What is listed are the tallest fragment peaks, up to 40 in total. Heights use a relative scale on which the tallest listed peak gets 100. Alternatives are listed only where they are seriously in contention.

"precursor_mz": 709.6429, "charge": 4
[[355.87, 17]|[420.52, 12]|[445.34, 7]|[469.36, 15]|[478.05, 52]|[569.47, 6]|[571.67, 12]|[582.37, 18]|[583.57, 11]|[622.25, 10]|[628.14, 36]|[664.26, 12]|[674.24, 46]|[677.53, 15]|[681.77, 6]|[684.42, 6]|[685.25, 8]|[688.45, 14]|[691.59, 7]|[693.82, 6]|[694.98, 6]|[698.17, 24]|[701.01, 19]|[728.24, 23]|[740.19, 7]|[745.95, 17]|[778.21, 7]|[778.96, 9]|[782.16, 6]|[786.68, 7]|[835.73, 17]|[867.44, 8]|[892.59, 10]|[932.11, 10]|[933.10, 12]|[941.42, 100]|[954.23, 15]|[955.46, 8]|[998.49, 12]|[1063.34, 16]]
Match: [TMT6plex]-SQHQEDPNNTSLLTNK[TMT6plex]PALLR as its M+1 isotope (60%); [TMT6plex]-SQHQEDPN[Deamidated]NTSLLTNK[TMT6plex]PALLR (15%); [TMT6plex]-SQHQEDPNN[Deamidated]TSLLTNK[TMT6plex]PALLR (5%)
Precursor neutral mass: 2834.542 Da (M+1 peak)
Explained peaks, assuming the first:
| m/z | ion |
|---|---|
| 355.87 | b4++ |
| 420.52 | b5++ |
| 445.34 | b2 |
| 478.05 | b6++ |
| 569.47 | y5 |
| 571.67 | y8++ |
| 582.37 | b3 |
| 628.14 | y9++ or y15+++ |
| 681.77 | b10-H2O++ |
| 684.42 | y10++ |
| 728.24 | y11++ |
| 778.96 | y12++ |
| 835.73 | y13++ |
| 892.59 | y14++ |
| 932.11 | y15-H2O++ |
| 941.42 | y15++ |
| 998.49 | y16++ |
| 1063.34 | y17++ |

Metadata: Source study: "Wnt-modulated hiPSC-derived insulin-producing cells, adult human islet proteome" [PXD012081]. Derived from Homo sapiens. The sample: run type: fraction series; material: hiPSC-derived pancreatic endocrine cells and adult pancreatic islets (mixed in TMT pool); extract: basic pH reversed-phase peptide fraction. The sample was digested using trypsin. Fragmentation was carried out by CID, with Orbitrap Fusion as the instrument. MS2 resolution: low (0.5 m/z tolerance).